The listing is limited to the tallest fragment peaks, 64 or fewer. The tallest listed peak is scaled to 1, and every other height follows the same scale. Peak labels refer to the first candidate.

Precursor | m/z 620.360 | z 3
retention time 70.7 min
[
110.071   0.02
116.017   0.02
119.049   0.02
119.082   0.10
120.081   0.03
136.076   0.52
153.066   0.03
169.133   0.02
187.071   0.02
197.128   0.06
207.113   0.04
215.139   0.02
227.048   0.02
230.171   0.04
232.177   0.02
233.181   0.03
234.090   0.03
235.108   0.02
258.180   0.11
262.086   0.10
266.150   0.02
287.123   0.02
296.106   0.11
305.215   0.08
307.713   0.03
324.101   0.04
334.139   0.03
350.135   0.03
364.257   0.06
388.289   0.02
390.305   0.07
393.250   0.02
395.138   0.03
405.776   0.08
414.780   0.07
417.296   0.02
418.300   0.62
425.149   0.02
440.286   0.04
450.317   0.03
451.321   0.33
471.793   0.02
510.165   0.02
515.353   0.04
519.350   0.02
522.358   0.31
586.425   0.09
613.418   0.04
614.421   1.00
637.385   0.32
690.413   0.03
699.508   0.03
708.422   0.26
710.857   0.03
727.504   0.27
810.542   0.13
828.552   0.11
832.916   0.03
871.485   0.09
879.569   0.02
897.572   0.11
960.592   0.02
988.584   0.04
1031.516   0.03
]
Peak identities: 451.321 -> y1 +K(+304.21); 522.358 -> y2 +A; 637.385 -> y3 +D; 708.422 -> y4 +A; 871.485 -> y5 +Y; 1031.516 -> y6 +C(+57.02); 418.300 -> b1 +(+304.21)-L; 515.353 -> b2 +P; 614.421 -> b3 +V; 727.504 -> b4 +I; 828.552 -> b5 +T; 988.584 -> b6 +C(+57.02); 690.413 -> y4-H2O; 810.542 -> b5-H2O; 390.305 -> a1; 586.425 -> a3; 699.508 -> a4; 960.592 -> a6; 169.133 -> internal-PV-CO; 187.071 -> internal-AD; 197.128 -> internal-PV; 207.113 -> internal-YA-CO; 215.139 -> internal-IT; 234.090 -> internal-TC(+57.02)-CO; 235.108 -> internal-YA; 262.086 -> internal-TC(+57.02); 296.106 -> internal-C(+57.02)Y-CO; 324.101 -> internal-C(+57.02)Y; 350.135 -> internal-YAD; 395.138 -> internal-C(+57.02)YA; 425.149 -> internal-TC(+57.02)Y; 510.165 -> internal-C(+57.02)YAD; 136.076 -> Y immonium; 305.215 -> tag ion
Best hit: (+304.21)-LPVITC(+57.02)YADAK(+304.21)
Match probability: 0.99
Modifications: a TMTpro tag on the N-terminus, carbamidomethylation on C6 and a TMTpro tag on K11
Formula: C72[13C]14H141N15[15N]4O23S
Calculated monoisotopic mass: 1858.0520 Da
Backbone bonds with an ion: 10 of 10
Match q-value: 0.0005
From protein: Protein RRP5 homolog (PDCD11, Q14690)
Species: Homo sapiens
Measured neutral mass: 1858.058 Da

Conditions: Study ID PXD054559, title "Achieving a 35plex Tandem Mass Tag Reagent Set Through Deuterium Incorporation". The origin of the sample is Homo sapiens. Digested with trypsin. MS2 fragmentation method: HCD.